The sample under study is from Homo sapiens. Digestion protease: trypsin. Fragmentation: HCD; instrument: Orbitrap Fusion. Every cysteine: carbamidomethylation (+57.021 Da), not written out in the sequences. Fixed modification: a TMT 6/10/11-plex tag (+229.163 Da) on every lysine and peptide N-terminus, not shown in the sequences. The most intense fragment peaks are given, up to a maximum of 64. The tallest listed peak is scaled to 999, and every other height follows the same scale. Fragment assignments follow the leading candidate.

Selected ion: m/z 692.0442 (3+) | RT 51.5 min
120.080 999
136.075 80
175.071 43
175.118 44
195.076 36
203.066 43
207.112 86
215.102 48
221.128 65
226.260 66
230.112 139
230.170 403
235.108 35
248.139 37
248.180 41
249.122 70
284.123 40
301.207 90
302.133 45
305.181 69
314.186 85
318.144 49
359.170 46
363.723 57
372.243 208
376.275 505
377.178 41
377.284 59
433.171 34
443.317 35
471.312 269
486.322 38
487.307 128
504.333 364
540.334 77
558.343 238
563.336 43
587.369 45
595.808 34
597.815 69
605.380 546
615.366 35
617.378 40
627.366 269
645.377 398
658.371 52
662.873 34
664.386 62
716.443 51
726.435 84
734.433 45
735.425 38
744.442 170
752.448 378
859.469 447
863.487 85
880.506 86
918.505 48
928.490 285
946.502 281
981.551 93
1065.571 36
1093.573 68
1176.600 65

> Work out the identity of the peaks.
y1 = 376.275 | y2 = 504.333 | y3 = 605.380 | y4 = 752.448 | y5 = 880.506 | y6 = 981.551 | b1 = 301.207 | b2 = 372.243 | b3 = 471.312 | b4 = 558.343 | b5 = 645.377 | b6 = 744.442 | b7 = 859.469 | b8 = 946.502 | b9 = 1093.573 | y2-H2O = 486.322 | y2-NH3 = 487.307 | y3-H2O = 587.369 | y4-H2O = 734.433 | y4-NH3 = 735.425 | y5-NH3 = 863.487 | b4-H2O = 540.334 | b5-H2O = 627.366 | b6-H2O = 726.435 | b8-H2O = 928.490 | b10-H2O = 1176.600 | a3 = 443.317 | a5 = 617.378 | a8 = 918.505 | a9 = 1065.571 | internal SS = 175.071 | internal DS = 203.066 | internal SF-CO = 207.112 | internal VD = 215.102 | internal FT-CO = 221.128 | internal TQ = 230.112 | internal SF = 235.108 | internal FT = 249.122 | internal SVD-H2O = 284.123 | internal SVD = 302.133 | internal FTQ-H2O = 359.170 | internal FTQ = 377.178 | F immonium = 120.080 | whole tag = 230.170

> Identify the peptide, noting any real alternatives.
1. AAVSSVDSFTQFTQK 0.99

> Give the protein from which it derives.
Protein Hikeshi (HIKESHI, Q53FT3), residues 130 to 144.

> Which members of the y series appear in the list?
y1, y2, y3, y4, y5 and y6.

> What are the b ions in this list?
b1, b2, b3, b4, b5, b6, b7, b8 and b9.

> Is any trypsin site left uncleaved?
No, none.